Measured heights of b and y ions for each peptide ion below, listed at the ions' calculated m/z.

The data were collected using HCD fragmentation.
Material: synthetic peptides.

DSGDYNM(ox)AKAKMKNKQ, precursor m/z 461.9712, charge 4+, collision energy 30
147.0764	360	y1
203.0663	400	b2
260.0877	60	b3
275.1714	80	y2
324.6785	80	y5++
375.1147	30	b4
388.7260	20	y6++
389.2143	80	y3
398.5546	30	y10+++
424.2446	110	y7++
436.5689	200	y11+++
488.2920	70	y8++
490.9234	779	y12+++
517.3093	100	y4
523.8106	180	y9++
529.2657	480	y13+++
548.2728	999	y14+++
577.2835	140	y15+++
597.3283	200	y10++
648.3497	140	y5
654.3497	500	y11++
735.8814	280	y12++
793.3949	50	y13++
847.4818	50	y7

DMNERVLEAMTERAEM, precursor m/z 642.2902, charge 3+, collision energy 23
150.0583	516	y1
247.0747	140	b2
279.1009	64	y2
323.6343	21	b5++
350.1380	21	y3
361.1176	21	b3
368.6683	172	y6++
373.1685	97	b6++
429.7105	140	b7++
434.1886	204	y7++
469.7072	107	y8++
494.2318	505	b8++
506.2391	107	y4
529.7504	838	b9++
534.2285	64	y9++
590.7704	32	y10++
595.2706	140	b10++
635.2817	387	y5
645.7945	172	b11++
736.3294	999	y6
745.3298	193	b6
782.8765	54	y13++
788.3663	118	b13++
823.8849	215	b14++
839.8980	419	y14++
858.4138	150	b7
867.3699	354	y7
888.4062	719	b15++
938.4070	204	y8
987.4564	183	b8
1058.4935	322	b9
1067.4496	107	y9
1189.5341	43	b10

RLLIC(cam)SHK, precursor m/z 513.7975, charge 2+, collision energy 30
147.1128	529	y1
284.1717	270	y2
371.2037	120	y3
383.2765	120	b3
440.7447	350	b7++
496.3606	220	b4
531.2344	100	y4
644.3185	30	y5
656.3912	320	b5
743.4233	999	b6
870.4866	40	y7
880.4822	679	b7

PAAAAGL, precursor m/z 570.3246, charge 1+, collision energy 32
132.1019	40	y1
169.0972	360	b2
189.1234	90	y2
240.1343	939	b3
260.1605	110	y3
311.1714	999	b4
331.1976	60	y4
382.2085	509	b5
402.2347	70	y5
439.2299	160	b6
473.2718	20	y6